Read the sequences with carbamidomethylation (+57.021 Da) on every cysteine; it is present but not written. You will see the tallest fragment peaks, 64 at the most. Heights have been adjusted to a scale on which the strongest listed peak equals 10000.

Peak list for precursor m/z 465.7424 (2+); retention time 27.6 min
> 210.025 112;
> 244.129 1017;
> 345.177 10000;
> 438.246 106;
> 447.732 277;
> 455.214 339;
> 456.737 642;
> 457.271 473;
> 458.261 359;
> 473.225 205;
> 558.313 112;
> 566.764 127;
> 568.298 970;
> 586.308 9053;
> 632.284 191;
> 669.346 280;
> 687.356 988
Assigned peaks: y2 +PQ (244.129) | y3 +T (345.177) | y4 +I (458.261) | b4 (473.225) | b5 +I (586.308) | b6 +T (687.356) | b4-18 (455.214) | b5-18 (568.298) | b6-18 (669.346) | a5 (558.313) | p-18^2 (456.737)
Best match: ETEIITPQ (medium, 75%)
Precursor neutral mass: 929.470 Da

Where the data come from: Source species: Staphylococcus aureus. Recorded for this sample: strain: USA300 JE2; material: cells; medium: tryptic soy agar with 100 mM MgCl2; time: 24 h growth; extract: streptavidin enrichment of probe-labelled proteins. Proteins were subjected to digestion with trypsin. How were the spectra acquired? On LTQ Orbitrap, using CID.